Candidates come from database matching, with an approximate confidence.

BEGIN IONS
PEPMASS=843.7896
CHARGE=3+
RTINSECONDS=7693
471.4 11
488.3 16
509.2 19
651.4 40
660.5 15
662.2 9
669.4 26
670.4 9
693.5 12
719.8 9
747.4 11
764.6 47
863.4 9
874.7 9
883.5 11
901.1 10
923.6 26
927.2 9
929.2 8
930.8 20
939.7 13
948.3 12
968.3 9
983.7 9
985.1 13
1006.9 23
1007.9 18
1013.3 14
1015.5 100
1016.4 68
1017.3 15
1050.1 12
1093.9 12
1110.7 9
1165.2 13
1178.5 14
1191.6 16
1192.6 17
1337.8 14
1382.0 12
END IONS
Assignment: LSGQ[Deamidated]LPSPSKPVPFTEVLYNAQR
Estimated confidence: possible, 60%
Next best: LSGQLPSPSKPVPFTEVLYNAQR as its M+1 isotope, unlikely, 35%
Deamidation and a 13C precursor both add about 1 Da.
Protein match: Protein HP-20 homolog (Q2KIT0) | Species: Bos taurus | Observed mass: 2528.347 Da
Fragment ions (top candidate):
471.4	y4-NH3
488.3	y4
651.4	y5
660.5	y11-H2O(2+)
669.4	y11(2+)
747.4	y6-NH3
764.6	y6
863.4	y7
883.5	b17(2+)
923.6	y16(2+)
1015.5	y18(2+)
1165.2	y21(2+)
1178.5	b22(2+)
1192.6	b12
1337.8	y11

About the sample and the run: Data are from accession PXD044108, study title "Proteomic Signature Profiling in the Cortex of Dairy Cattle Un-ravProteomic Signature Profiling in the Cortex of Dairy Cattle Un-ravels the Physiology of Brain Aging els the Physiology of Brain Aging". Species of origin: Bos taurus. Sample conditions: material: brain cortex; health: healthy; treatment: adult (7-12 years). Digestion of the proteins employed trypsin. Spectra were acquired by CID fragmentation; the instrument was LTQ Orbitrap. Fragment tolerance: 0.5 m/z.